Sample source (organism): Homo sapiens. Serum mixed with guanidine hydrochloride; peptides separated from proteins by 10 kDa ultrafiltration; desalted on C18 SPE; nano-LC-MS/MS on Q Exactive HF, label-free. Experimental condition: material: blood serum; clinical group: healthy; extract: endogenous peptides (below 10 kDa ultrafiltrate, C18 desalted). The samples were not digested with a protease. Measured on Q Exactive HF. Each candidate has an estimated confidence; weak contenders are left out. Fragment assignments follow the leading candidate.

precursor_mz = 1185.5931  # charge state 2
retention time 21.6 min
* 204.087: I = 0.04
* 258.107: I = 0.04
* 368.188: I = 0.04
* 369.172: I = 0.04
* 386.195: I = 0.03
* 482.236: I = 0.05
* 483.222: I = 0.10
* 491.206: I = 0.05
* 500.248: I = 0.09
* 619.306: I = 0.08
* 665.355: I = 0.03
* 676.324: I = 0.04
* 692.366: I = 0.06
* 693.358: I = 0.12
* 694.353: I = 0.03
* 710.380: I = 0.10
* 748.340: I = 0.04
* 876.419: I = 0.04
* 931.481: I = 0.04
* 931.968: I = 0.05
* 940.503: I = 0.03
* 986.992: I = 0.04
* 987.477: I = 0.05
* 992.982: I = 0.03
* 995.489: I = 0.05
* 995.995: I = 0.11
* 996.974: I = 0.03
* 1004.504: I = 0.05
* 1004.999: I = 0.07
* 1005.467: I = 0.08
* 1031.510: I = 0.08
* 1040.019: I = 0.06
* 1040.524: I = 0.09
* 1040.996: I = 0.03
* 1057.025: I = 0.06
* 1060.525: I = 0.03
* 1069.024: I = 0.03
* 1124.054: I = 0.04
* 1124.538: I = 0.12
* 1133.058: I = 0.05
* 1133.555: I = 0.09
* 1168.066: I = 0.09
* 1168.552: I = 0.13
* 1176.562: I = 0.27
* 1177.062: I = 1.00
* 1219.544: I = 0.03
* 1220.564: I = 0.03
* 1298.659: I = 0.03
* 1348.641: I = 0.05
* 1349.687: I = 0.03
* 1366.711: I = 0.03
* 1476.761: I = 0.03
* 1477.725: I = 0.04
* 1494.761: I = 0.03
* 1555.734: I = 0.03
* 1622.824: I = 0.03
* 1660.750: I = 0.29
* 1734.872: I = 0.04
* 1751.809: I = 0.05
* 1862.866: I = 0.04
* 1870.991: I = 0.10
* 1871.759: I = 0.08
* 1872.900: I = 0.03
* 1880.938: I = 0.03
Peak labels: b2 at 258.107; b3-H2O at 368.188; b3-NH3 at 369.172; b3 at 386.195; b4-H2O at 482.236; b4-NH3 at 483.222; y5 at 491.206; b4 at 500.248; y6 at 619.306; b6-H2O at 692.366; b6-NH3 at 693.358; b6 at 710.380; y7 at 748.340; y8 at 876.419; b16-H2O++ at 931.481; b16-NH3++ at 931.968; b16++ at 940.503; y18++ at 992.982; b17-H2O++ at 995.489; b17-NH3++ at 995.995; b17++ at 1004.504; b17++ 13C at 1004.999; y9 at 1005.467; b18-NH3++ at 1031.510; b18++ at 1040.019; b18++ 13C at 1040.524; y19++ at 1057.025; b20-H2O++ at 1124.054; b20-NH3++ at 1124.538; b20++ at 1133.058; b20++ 13C at 1133.555; prec-H2O++ at 1176.562; prec-NH3++ at 1177.062; y12 at 1348.641; b13-H2O at 1476.761; b13-NH3 at 1477.725; b13 at 1494.761; b14 at 1622.824; b15-NH3 at 1734.872
Sequence: QEKNPLPSKETIEQEKQAGES, 0.99
Precursor error: +0.3 ppm; Matched intensity: 71%; Bond coverage: 13 of 20; Organism: Homo sapiens; Stretches of unproven order: Q1-E2, P5-L6, P7-K9, E10-I12, G19-E20